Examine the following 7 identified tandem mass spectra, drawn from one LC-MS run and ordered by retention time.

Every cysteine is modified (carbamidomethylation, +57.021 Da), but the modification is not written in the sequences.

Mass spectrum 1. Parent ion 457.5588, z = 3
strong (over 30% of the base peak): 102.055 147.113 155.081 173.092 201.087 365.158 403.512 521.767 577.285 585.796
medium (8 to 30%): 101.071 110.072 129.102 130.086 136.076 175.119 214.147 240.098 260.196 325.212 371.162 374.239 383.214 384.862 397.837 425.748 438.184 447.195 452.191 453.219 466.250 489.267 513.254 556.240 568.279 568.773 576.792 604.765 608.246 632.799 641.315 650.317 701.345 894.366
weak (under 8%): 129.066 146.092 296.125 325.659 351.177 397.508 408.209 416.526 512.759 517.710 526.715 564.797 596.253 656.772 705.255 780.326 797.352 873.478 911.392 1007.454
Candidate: AEQQGRPDDNLK
Match confidence: 99%
Alternatives: -
Formula: C55H91N19O22 | Precursor error: -2.9 ppm | Backbone bonds with an ion: 8 of 11 | Protein: Adenylate kinase isoenzyme 5 (Ak5, Q920P5) | Location: 258-269
Annotated peaks: 147.113 y1, 260.196 y2, 374.239 y3, 489.267 y4, 701.345 y6, 351.177 y6^2, 521.767 y9^2, 585.796 y10^2, 650.317 y11^2, 201.087 b2, 556.240 b10^2, 129.102 y1-H2O, 130.086 y1-NH3, 512.759 y9-H2O^2, 513.254 y9-NH3^2, 576.792 y10-H2O^2, 577.285 y10-NH3^2, 641.315 y11-H2O^2, 173.092 a2, 101.071 imm. Q, 102.055 imm. E

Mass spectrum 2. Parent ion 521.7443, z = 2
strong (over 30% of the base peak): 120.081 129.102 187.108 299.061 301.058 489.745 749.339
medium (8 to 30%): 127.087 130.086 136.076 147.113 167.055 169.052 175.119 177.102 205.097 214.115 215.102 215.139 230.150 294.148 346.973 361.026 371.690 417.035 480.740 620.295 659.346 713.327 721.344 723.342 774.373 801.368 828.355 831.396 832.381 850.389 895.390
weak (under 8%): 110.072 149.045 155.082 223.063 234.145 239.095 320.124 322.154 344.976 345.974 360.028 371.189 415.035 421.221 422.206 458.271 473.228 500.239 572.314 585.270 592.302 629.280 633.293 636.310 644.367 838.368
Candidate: GRVCFEM[Oxidation]K
Match confidence: 98%
Alternatives: -
Formula: C43H71N13O13S2 | Precursor error: +0.5 ppm | Backbone bonds with an ion: 4 of 7 | Protein: Heterogeneous nuclear ribonucleoprotein U-like protein 1 (Hnrnpul1, Q8VDM6) | Location: 256-263
Annotated peaks: 147.113 y1, 294.148 y2, 473.228 b4, 620.295 b5, 749.339 b6, 129.102 y1-H2O, 130.086 y1-NH3, 230.150 y2-CH4SO, 832.381 b7-CH4SO, 592.302 a5, 721.344 a6, 489.745 p-CH4SO^2, 120.081 imm. F

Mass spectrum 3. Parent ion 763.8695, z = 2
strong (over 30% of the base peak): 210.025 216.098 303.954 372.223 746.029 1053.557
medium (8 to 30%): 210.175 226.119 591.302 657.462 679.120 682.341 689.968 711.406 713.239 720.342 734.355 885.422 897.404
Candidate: SQEEPGSTPEIPQK
Match confidence: 90%
Alternatives: -
Formula: C64H103N17O26 | Precursor error: -1.0 ppm | Backbone bonds with an ion: 4 of 13 | Protein: Rho GTPase-activating protein 31 (Arhgap31, A6X8Z5) | Location: 1217-1230
Annotated peaks: 372.223 y3, 711.406 y6, 1053.557 y10, 216.098 b2, 226.119 PQ internal

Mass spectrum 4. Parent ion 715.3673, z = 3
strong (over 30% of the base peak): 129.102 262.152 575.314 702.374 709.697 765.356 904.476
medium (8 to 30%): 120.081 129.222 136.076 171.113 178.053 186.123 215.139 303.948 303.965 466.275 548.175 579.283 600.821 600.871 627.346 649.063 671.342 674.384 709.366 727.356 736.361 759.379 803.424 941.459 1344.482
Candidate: IRLEDGQENGKTEVAIESR
Match confidence: 90%
Alternatives: -
Formula: C88H150N28O34 | Precursor error: -3.2 ppm | Backbone bonds with an ion: 7 of 18 | Protein: tRNA-dihydrouridine(47) synthase [NAD(P)(+)]-like (Dus3l, Q91XI1) | Location: 66-84
Annotated peaks: 262.152 y2, 575.314 y5, 674.384 y6, 803.424 y7, 904.476 y8, 759.379 y14^2, 627.346 b5, 941.459 b8, 671.342 b12^2, 727.356 b13-NH3^2, 709.366 p-H2O^3, 709.697 p-NH3^3, 171.113 VA internal, 186.123 GK internal

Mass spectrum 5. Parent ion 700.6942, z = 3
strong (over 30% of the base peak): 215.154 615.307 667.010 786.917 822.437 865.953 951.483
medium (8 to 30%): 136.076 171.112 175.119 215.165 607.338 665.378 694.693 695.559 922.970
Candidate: TPGNSAGADTLTTGVISPERR
Match confidence: 90%
Alternatives: -
Formula: C86H146N28O33 | Precursor error: +0.0 ppm | Backbone bonds with an ion: 8 of 20 | Protein: Maternal embryonic leucine zipper kinase (Melk, Q61846) | Location: 474-494
Annotated peaks: 175.119 y1, 665.378 y12^2, 786.917 y15^2, 822.437 y16^2, 865.953 y17^2, 922.970 y18^2, 951.483 y19^2, 667.010 y20^3, 171.112 a2, 694.693 p-H2O^3

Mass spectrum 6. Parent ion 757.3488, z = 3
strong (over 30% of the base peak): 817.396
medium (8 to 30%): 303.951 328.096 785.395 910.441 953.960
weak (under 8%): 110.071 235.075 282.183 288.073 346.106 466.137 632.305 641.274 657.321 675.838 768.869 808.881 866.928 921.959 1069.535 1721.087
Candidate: ESM[Oxidation]SSVPADVETDESVLM[Oxidation]RR
Match confidence: 90%
Alternatives: -
Formula: C90H152N26O38S2 | Precursor error: +1.9 ppm | Backbone bonds with an ion: 6 of 19 | Protein: Histone RNA hairpin-binding protein (Slbp, P97440) | Location: 119-138
Annotated peaks: 675.838 y11^2, 768.869 y13^2, 817.396 y14^2, 866.928 y15^2, 910.441 y16^2, 953.960 y17^2, 785.395 y14-CH4SO^2, 808.881 y14-NH3^2, 921.959 y17-CH4SO^2, 346.106 b3-H2O, 235.075 SM[Oxidation] internal

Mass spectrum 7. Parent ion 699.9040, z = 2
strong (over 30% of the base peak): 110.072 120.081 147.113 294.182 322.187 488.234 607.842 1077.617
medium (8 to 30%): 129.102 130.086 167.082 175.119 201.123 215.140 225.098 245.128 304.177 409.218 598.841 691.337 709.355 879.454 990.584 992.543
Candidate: ALHSILDEILFK
Match confidence: 99%
Alternatives: -
Formula: C66H107N15O18 | Precursor error: +1.1 ppm | Backbone bonds with an ion: 7 of 11 | Protein: IQ calmodulin-binding motif-containing protein 1 (Iqcb1, Q8BP00) | Location: 206-217
Annotated peaks: 147.113 y1, 294.182 y2, 990.584 y8, 1077.617 y9, 607.842 y10^2, 322.187 b3, 409.218 b4, 879.454 b8, 992.543 b9, 129.102 y1-H2O, 130.086 y1-NH3, 598.841 y10-H2O^2, 304.177 b3-H2O, 201.123 SI internal, 225.098 HS internal, 110.072 imm. H, 120.081 imm. F

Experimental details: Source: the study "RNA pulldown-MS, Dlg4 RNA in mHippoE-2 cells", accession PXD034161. Sample: Mus musculus. The study seeks RNA-binding proteins that prefer m6A-modified RNA, using a biotinylated RNA bait from a known m6A site in the Dlg4 (PSD-95) mRNA 3'-UTR. Lysates of a mouse hippocampal cell line were pulled down with m6A-RNA, unmodified A-RNA or no RNA, and the eluates were compared by proteomics. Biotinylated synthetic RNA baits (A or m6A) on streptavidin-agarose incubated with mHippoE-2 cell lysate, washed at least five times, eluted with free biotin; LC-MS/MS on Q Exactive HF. The sample: strain: mHippoE-2; material: hippocampal cell line lysate; extract: RNA pulldown, streptavidin-agarose, biotin elution. Proteins were cut into peptides with trypsin. The instrument was Q Exactive HF.